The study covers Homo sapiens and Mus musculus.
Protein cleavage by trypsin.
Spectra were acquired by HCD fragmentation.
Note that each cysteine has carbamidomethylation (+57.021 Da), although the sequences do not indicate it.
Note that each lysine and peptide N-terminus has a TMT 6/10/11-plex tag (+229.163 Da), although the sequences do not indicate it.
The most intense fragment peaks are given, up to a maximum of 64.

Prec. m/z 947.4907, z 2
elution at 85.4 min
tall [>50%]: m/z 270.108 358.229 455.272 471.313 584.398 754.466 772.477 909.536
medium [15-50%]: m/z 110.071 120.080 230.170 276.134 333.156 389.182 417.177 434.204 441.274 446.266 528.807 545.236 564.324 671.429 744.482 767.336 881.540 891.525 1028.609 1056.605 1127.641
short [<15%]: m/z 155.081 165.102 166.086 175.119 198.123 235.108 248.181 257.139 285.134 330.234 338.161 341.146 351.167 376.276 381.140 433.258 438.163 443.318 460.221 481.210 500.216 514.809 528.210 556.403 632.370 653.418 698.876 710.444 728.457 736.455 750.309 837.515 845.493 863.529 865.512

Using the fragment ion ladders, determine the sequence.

The precursor ion (m/z 947.4907, charge 2+) has a neutral mass of 1892.967 Da.

y series read C-terminus first; origin at water plus a proton (19.018):
y1 166.086: +147.068 = F
y3 351.167: +185.081 = tentatively A + N, or G + Q, order unknown
y? 767.336: +416.169 = unidentified residues
Remaining mass between the last y ion and MH+: 1126.64 = unidentified residues

The b-ion series, read from the N-terminus, with a start of 1.007 (one proton):
b1 358.229: +357.222 = Q with the terminal +229.16
b2 471.313: +113.084 = L/I
b3 584.398: +113.085 = L/I
b4 671.429: +87.031 = S
b5 772.477: +101.048 = T
b6 909.536: +137.059 = H
b7 1056.605: +147.069 = F
b8 1127.641: +71.036 = A

Partial sequence: QLLSTHFA{416.169}{185.081}F. Read L as L or I.

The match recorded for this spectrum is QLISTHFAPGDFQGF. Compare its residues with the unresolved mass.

PGDF weighs 416.170, for the gap of 416.169.
QG weighs 185.080, for the gap of 185.081.
The whole peptide comes to 1892.962 Da, against 1892.967 measured.

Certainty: 99%
Annotation: 110.071 is Imm-H; 120.080 is Imm-F; 155.081 is int PG; 166.086 is y1; 230.170 is intact tag; 257.139 is int HF-CO; 270.108 is int PGD; 276.134 is int FQ; 285.134 is int HF; 330.234 is a1; 333.156 is y3-H2O; 341.146 is int APGD; 351.167 is y3; 358.229 is b1; 417.177 is int PGDF; 443.318 is a2; 471.313 is b2; 481.210 is y4-NH3; 528.807 is b7²⁺; 545.236 is int PGDFQ; 556.403 is a3; 564.324 is b8²⁺; 584.398 is b3; 653.418 is b4-H2O; 671.429 is b4; 698.876 is b11²⁺; 744.482 is a5; 750.309 is y7-NH3; 754.466 is b5-H2O; 767.336 is y7; 772.477 is b5; 881.540 is a6; 891.525 is b6-H2O; 909.536 is b6; 1028.609 is a7; 1056.605 is b7; 1127.641 is b8